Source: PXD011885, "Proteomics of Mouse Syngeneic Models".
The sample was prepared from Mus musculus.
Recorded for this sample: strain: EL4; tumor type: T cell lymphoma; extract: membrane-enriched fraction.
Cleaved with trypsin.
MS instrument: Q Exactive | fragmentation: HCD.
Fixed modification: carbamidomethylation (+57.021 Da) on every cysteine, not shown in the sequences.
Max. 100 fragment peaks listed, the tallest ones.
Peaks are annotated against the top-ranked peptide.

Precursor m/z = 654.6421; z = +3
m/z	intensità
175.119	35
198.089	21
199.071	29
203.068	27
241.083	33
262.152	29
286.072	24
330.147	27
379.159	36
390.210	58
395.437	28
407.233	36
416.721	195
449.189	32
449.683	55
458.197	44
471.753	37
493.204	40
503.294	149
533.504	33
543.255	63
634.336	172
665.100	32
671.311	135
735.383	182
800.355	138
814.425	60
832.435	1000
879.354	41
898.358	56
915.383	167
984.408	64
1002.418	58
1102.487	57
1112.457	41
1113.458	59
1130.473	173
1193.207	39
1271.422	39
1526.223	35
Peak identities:
* 175.119 = y1
* 262.152 = y2
* 390.210 = y3
* 503.294 = y4
* 634.336 = y5
* 735.383 = y6
* 832.435 = y7
* 416.721 = y7^2
* 543.255 = b4
* 671.311 = b5
* 800.355 = b6
* 915.383 = b7
* 458.197 = b7^2
* 1002.418 = b8
* 1130.473 = b9
* 814.425 = y7-H2O
* 898.358 = b7-NH3
* 449.189 = b7-H2O^2
* 449.683 = b7-NH3^2
* 984.408 = b8-H2O
* 1112.457 = b9-H2O
* 203.068 = DS internal
* 330.147 = PTM internal
Match: QREEQEDSQPTMLQSR
ID confidence: 0.99
Chemical formula: C77H128N26O32S
Theoretical neutral mass: 1960.8909 Da
Precursor error: +6.9 ppm
Explained intensity: 83%
Backbone bonds with an ion: 12 of 15
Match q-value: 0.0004
Taxon: Mus musculus